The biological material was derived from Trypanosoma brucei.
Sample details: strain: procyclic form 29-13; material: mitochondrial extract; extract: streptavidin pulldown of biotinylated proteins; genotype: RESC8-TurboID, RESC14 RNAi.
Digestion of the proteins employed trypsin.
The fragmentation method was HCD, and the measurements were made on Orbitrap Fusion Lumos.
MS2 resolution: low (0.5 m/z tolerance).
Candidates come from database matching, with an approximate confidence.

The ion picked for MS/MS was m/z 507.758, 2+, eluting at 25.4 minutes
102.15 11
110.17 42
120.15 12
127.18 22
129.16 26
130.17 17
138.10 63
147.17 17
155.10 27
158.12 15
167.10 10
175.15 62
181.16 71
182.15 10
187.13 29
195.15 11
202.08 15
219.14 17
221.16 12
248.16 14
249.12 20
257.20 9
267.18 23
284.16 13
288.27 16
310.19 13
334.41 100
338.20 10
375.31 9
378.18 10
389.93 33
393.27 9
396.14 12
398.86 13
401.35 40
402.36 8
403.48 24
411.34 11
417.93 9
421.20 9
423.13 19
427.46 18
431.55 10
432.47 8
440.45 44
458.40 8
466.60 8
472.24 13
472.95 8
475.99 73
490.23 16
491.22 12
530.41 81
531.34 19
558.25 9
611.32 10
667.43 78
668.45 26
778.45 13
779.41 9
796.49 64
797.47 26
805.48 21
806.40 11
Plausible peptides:
  AM(+15.99)EHELLR | 99%
Bond coverage: 7 of 7 | Organism: Trypanosoma brucei | Neutral mass: 1013.501 Da
Peak assignments: 175.15 is y1, 288.27 is y2, 401.35 is y3, 530.41 is y4, 667.43 is y5, 334.41 is y5(2+), 796.49 is y6, 398.86 is y6(2+), 472.24 is y7(2+), 219.14 is b2, 158.12 is y1-NH3, 778.45 is y6-H2O, 110.17 is immonium H, 402.36 is y3+i, 531.34 is y4+i, 668.45 is y5+i, 797.47 is y6+i